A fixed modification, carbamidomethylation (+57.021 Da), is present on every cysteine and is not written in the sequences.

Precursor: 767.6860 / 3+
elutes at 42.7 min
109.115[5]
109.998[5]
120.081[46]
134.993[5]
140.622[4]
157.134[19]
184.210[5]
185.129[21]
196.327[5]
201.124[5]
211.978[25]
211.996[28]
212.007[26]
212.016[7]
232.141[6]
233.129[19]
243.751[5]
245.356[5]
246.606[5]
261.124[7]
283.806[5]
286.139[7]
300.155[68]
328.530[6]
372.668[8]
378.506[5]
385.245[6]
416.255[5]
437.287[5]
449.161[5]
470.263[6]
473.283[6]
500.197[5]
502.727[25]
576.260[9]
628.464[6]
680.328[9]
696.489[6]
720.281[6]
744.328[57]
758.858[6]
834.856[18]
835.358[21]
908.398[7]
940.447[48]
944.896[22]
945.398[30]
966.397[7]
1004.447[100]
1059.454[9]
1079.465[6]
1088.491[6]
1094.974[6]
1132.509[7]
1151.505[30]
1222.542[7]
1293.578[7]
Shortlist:
1) LADLGYGCGTAAFPYPMM[+15.9949]HGR: 55%
2) LADLGYGCGTAAFPYPM[+15.9949]MHGR: 45%
Taxon: Homo sapiens
Identified fragments, taking the likeliest candidate: imm. F (120.08), a2 (157.13), b2 (185.13), y2 (232.14), int. PY-CO (233.13), int. PY (261.12), int. DLG (286.14), b3 (300.16), y6 2+ (372.67), b5 (470.26), y8 2+ (502.73), y9 2+ (576.26), y6-CH4SO (680.33), y6 (744.33), y15 2+ (834.86), y15 2+ isotope (835.36), y8-CH4SO (940.45), y17 2+ (944.90), y17 2+ isotope (945.40), y8 (1004.45), b12-H2O (1132.51), y9 (1151.51), y10 (1222.54), y11 (1293.58)

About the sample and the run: Material from Homo sapiens was analysed. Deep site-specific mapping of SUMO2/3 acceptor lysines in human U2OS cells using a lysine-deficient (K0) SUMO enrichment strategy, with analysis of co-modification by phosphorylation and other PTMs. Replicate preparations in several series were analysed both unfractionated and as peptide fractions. Experimental condition: strain: U2OS; material: cells; method: Q Exactive HF; fraction: F5. The protease used was trypsin. The fragments were produced by HCD.